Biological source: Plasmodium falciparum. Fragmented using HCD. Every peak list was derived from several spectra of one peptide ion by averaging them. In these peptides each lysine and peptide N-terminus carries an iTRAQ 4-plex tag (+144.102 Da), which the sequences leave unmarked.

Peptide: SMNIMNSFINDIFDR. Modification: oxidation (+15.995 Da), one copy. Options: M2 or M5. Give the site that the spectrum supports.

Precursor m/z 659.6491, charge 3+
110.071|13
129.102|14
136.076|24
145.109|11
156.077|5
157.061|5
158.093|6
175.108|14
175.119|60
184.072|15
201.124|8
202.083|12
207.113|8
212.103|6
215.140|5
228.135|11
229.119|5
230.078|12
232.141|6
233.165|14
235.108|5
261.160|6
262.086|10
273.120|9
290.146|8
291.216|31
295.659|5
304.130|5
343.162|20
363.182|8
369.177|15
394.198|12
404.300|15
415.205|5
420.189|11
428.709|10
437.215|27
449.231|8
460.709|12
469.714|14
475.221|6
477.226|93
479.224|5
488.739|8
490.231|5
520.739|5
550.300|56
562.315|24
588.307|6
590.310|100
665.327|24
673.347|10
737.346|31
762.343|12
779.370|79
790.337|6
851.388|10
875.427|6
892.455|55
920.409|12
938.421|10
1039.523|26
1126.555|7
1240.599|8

The peptide is SMNIM[Oxidation]NSFINDIFDR, with the modification on M5. The evidence from b2 at 363.182, b3 at 477.226 and b4 at 590.310 fits M5 and not M2.

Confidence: 0.99
Matched peaks: 590.310 (b4), 477.226 (b3), 779.370 (y6), 175.119 (y1), 550.300 (y4), 892.455 (y7), 737.346 (b5), 437.215 (y3), 1039.523 (y8), 562.315 (a4), 665.327 (y5), 343.162 (int. IND), 184.072 (int. NS-H2O), 233.165 (int. FI-CO), 920.409 (b7-H2O), 202.083 (int. NS), 762.343 (y6-NH3), 230.078 (int. ND), 420.189 (y3-NH3), 228.135 (int. NI), 145.109 (tag ion), 938.421 (b7), 851.388 (b6), 673.347 (b5-CH4SO), 262.086 (int. M[Oxidation]N), 273.120 (y2-NH3), 363.182 (b2), 290.146 (y2), 201.124 (int. DI-CO), 207.113 (int. SF-CO), 1240.599 (y10), 449.231 (a3), 1126.555 (y9), 875.427 (y7-NH3), 261.160 (int. FI), 158.093 (y1-NH3), 232.141 (b1), 235.108 (int. SF), 490.231 (int. FIND), 229.119 (int. DI)